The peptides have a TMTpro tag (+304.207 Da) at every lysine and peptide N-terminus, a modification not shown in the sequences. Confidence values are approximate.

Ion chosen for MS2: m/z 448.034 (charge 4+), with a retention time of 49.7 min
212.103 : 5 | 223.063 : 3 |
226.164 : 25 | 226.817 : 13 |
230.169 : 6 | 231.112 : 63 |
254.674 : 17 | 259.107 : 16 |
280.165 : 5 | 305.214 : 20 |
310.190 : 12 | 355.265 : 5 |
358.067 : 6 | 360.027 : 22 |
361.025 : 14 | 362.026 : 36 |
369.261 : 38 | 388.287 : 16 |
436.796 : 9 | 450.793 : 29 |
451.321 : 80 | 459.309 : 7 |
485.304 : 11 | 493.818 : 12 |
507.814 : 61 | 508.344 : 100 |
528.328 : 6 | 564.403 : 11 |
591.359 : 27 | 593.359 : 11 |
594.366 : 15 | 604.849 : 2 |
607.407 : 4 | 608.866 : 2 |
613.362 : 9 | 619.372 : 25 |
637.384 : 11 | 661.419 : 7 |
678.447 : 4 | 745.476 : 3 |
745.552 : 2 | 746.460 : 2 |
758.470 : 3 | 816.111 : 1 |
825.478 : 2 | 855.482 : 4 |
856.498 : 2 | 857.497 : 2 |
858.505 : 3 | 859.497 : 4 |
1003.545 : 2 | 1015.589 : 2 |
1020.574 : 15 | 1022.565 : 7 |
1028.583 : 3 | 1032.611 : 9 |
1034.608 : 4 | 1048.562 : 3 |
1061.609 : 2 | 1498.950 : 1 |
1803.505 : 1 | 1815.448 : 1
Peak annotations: y1 = 451.321, b3(2+) = 507.814, b1(2+) = 369.261, b2(2+) = 450.793, y1(2+) = 226.164, cleaved tag = 305.214, y2 = 564.403, b5(2+) = 613.362, y3-17 = 661.419, y3 = 678.447, y4-17 = 758.470, b5-17(2+) = 604.849
Suggested sequence: KYNPNLK, 0.99
Formula: C64[13C]21H140N14[15N]6O20; Explained intensity: 34%; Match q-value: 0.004; Protein: Large ribosomal subunit protein bL33 (rpmG, A0A1Z3N7D4); Protein positions: 44-50; Species: Bdellovibrio bacteriovorus

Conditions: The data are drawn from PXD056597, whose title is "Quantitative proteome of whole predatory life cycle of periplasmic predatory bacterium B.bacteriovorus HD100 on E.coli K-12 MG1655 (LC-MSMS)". The sample comes from Bdellovibrio bacteriovorus HD100. Experimental condition: strain: HD100 and K-12 MG1655; material: cell pellet; genotype: wild type; medium: Ca/HEPES buffer. The proteins were cleaved with trypsin. Data acquired on Orbitrap Fusion Lumos.